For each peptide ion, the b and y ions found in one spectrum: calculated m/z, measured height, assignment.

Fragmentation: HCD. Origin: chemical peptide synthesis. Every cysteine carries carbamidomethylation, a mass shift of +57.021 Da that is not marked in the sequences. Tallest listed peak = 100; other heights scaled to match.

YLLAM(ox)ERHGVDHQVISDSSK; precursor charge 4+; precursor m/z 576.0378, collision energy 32
{147.113, 20} [y1]  {234.145, 13} [y2]  {277.155, 39} [b2]  {321.177, 35} [y3]
{436.204, 4} [y4]  {500.757, 22} [y9 2+]  {523.236, 26} [y5]  {544.271, 9} [b9 2+]
{558.270, 11} [y10 2+]  {614.292, 11} [y16 3+]  {636.320, 39} [y6]  {637.971, 26} [y17 3+]
{675.665, 100} [y18 3+]  {713.360, 31} [y19 3+]  {719.848, 9} [b12 2+]  {735.388, 30} [y7]
{847.416, 4} [y15 2+]  {863.447, 13} [y8]

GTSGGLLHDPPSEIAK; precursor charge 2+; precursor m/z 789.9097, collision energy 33
{147.113, 20} [y1]  {159.076, 3} [b2]  {218.150, 32} [y2]  {331.234, 11} [y3]
{360.151, 3} [b5]  {460.277, 3} [y4]  {473.235, 5} [b6]  {497.254, 7} [y9 2+]
{547.309, 3} [y5]  {553.796, 3} [y10 2+]  {586.320, 4} [b7]  {610.338, 1} [y11 2+]
{624.796, 3} [b13 2+]  {638.848, 2} [y12 2+]  {644.361, 7} [y6]  {667.359, 4} [y13 2+]
{681.338, 2} [b14 2+]  {710.875, 5} [y14 2+]  {723.378, 16} [b8]  {741.414, 100} [y7]
{838.405, 41} [b9]  {856.441, 9} [y8]  {935.458, 2} [b10]  {993.500, 11} [y9]
{1106.584, 4} [y10]  {1119.543, 1} [b12]  {1248.585, 10} [b13]  {1333.711, 2} [y13]
{1361.670, 4} [b14]  {1432.707, 3} [b15]

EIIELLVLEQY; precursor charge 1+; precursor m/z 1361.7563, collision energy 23
{356.218, 3} [b3]  {485.261, 5} [b4]  {552.266, 1} [y4]  {598.345, 22} [b5]
{651.335, 4} [y5]  {711.429, 48} [b6]  {764.419, 5} [y6]  {810.497, 100} [b7]
{877.503, 3} [y7]  {923.581, 51} [b8]  {1006.546, 1} [y8]  {1052.624, 44} [b9]
{1180.682, 11} [b10]

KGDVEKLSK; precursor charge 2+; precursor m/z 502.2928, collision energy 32
{147.113, 72} [y1]  {186.124, 8} [b2]  {234.145, 56} [y2]  {301.151, 15} [b3]
{347.229, 18} [y3]  {385.724, 5} [b7 2+]  {400.219, 8} [b4]  {429.240, 5} [b8 2+]
{438.245, 10} [y8 2+]  {475.324, 21} [y4]  {529.262, 18} [b5]  {604.366, 18} [y5]
{657.357, 18} [b6]  {703.435, 21} [y6]  {770.441, 21} [b7]  {818.462, 21} [y7]
{857.473, 26} [b8]  {875.483, 100} [y8]

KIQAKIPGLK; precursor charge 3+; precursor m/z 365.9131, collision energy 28
{147.113, 15} [y1]  {207.639, 32} [y4 2+]  {242.186, 3} [b2]  {260.197, 8} [y2]
{264.181, 2} [y5 2+]  {285.192, 2} [b5 2+]  {317.218, 16} [y3]  {341.734, 5} [b6 2+]
{370.245, 4} [b3]  {414.271, 100} [y4]  {418.771, 12} [b8 2+]  {427.777, 4} [y8 2+]
{441.282, 15} [b4]  {475.313, 1} [b9 2+]  {484.319, 11} [y9 2+]  {527.355, 9} [y5]
{569.377, 19} [b5]  {655.450, 2} [y6]  {682.461, 4} [b6]  {726.487, 7} [y7]

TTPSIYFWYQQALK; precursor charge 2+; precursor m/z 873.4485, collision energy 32
{147.113, 40} [y1]  {203.103, 21} [b2]  {260.197, 23} [y2]  {331.234, 12} [y3]
{459.293, 29} [y4]  {587.351, 22} [y5]  {750.414, 64} [y6]  {772.401, 18} [y12 2+]
{936.494, 75} [y7]  {1083.562, 86} [y8]  {1246.625, 100} [y9]  {1359.710, 20} [y10]
{1446.742, 17} [y11]  {1543.794, 25} [y12]

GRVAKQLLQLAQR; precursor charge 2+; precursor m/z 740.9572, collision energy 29
{175.119, 100} [y1]  {214.130, 38} [b2]  {303.178, 10} [y2]  {374.215, 14} [y3]
{487.299, 17} [y4]  {497.811, 13} [b9 2+]  {512.330, 17} [b5]  {549.343, 14} [y9 2+]
{554.353, 10} [b10 2+]  {584.862, 11} [y10 2+]  {615.357, 19} [y5]  {634.396, 11} [y11 2+]
{640.389, 9} [b6]  {728.441, 23} [y6]  {753.473, 14} [b7]  {841.525, 30} [y7]
{866.557, 22} [b8]  {969.584, 32} [y8]  {994.616, 20} [b9]  {1097.679, 18} [y9]
{1107.700, 13} [b10]  {1168.716, 17} [y10]  {1178.737, 20} [b11]  {1267.784, 41} [y11]
{1306.795, 36} [b12]

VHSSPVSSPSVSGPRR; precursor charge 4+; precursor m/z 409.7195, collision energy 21
{175.119, 1} [y1]  {237.135, 3} [b2]  {254.629, 13} [b5 2+]  {285.831, 20} [y8 3+]
{304.164, 2} [b6 2+]  {314.842, 4} [y9 3+]  {347.680, 3} [b7 2+]  {379.717, 5} [y7 2+]
{409.226, 4} [y12 3+]  {411.199, 14} [b4]  {428.243, 65} [y8 2+]  {471.759, 22} [y9 2+]
{508.251, 20} [b5]  {515.275, 100} [y10 2+]  {564.810, 2} [y11 2+]  {607.320, 9} [b6]
{694.352, 2} [b7]  {781.384, 1} [b8]

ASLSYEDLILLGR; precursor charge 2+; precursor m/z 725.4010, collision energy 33
{159.076, 14} [b2]  {175.119, 8} [y1]  {232.140, 37} [y2]  {272.160, 5} [b3]
{345.224, 28} [y3]  {359.193, 15} [b4]  {458.309, 51} [y4]  {522.256, 2} [b5]
{546.308, 1} [y9 2+]  {571.393, 38} [y5]  {651.298, 1} [b6]  {684.477, 36} [y6]
{766.325, 3} [b7]  {799.504, 58} [y7]  {879.409, 2} [b8]  {928.546, 87} [y8]
{992.494, 2} [b9]  {1091.609, 75} [y9]  {1178.642, 100} [y10]  {1291.726, 8} [y11]

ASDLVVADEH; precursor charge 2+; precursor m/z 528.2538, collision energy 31
{156.077, 100} [y1]  {159.076, 23} [b2]  {274.103, 59} [b3]  {285.119, 21} [y2]
{335.164, 2} [y6 2+]  {387.187, 26} [b4]  {400.146, 22} [y3]  {471.183, 44} [y4]
{486.256, 15} [b5]  {570.252, 93} [y5]  {669.320, 52} [y6]  {782.404, 12} [y7]
{897.431, 13} [y8]  {984.463, 3} [y9]

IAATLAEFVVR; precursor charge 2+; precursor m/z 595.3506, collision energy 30
{175.119, 8} [y1]  {185.128, 75} [b2]  {256.166, 23} [b3]  {274.187, 6} [y2]
{357.213, 19} [b4]  {373.256, 7} [y3]  {417.248, 4} [y7 2+]  {467.771, 1} [y8 2+]
{470.297, 3} [b5]  {520.324, 21} [y4]  {649.367, 35} [y5]  {720.404, 100} [y6]
{833.488, 50} [y7]  {916.514, 2} [b9]  {934.536, 48} [y8]  {1005.573, 70} [y9]
{1076.610, 29} [y10]

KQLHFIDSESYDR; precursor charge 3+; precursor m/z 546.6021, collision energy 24
{175.119, 11} [y1]  {254.156, 9} [b4 2+]  {327.690, 35} [b5 2+]  {384.232, 43} [b6 2+]
{441.745, 43} [b7 2+]  {453.209, 13} [y3]  {485.261, 15} [b8 2+]  {492.717, 4} [y8 2+]
{507.304, 35} [b4]  {540.241, 52} [y4]  {549.783, 28} [b9 2+]  {566.251, 7} [y9 2+]
{593.299, 7} [b10 2+]  {634.781, 17} [y10 2+]  {654.372, 28} [b5]  {669.284, 17} [y5]
{691.323, 11} [y11 2+]  {732.344, 7} [b12 2+]  {755.352, 20} [y12 2+]  {756.316, 43} [y6]
{767.456, 7} [b6]  {871.343, 100} [y7]  {984.427, 20} [y8]  {1131.495, 7} [y9]